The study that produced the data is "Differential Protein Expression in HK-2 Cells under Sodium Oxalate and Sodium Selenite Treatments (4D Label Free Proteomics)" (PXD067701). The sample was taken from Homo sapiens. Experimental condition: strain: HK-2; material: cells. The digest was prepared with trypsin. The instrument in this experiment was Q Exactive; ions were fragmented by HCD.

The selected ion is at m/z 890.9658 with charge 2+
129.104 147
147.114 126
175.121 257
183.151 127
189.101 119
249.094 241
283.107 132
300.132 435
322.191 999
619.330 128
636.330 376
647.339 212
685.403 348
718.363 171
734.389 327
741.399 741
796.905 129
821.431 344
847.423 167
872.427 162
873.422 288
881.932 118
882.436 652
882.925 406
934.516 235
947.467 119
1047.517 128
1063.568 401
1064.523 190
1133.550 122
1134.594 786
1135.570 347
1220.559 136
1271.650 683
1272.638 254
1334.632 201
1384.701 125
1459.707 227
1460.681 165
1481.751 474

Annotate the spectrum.
175.121  y1+
322.191  y2+
734.389  y6+
821.431  y7+
934.516  y8+
1063.568  y9+
1134.594  y10+
1271.650  y11+
636.330  y11++
1384.701  y12+
1481.751  y13+
741.399  y13++
300.132  b3+
647.339  b6+
718.363  b7+
847.423  b8+
1047.517  b10+
1459.707  b14+
619.330  y5-H2O+
796.905  y14-NH3++
283.107  b3-NH3+
881.932  precursor-H2O++
882.436  precursor-NH3++

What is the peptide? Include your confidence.
NGQPIHAELSPVTDFR (confidence 99%)

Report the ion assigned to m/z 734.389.
What appears at m/z 734.389 is y6+, namely the last 6 residues (PVTDFR), charge 1+.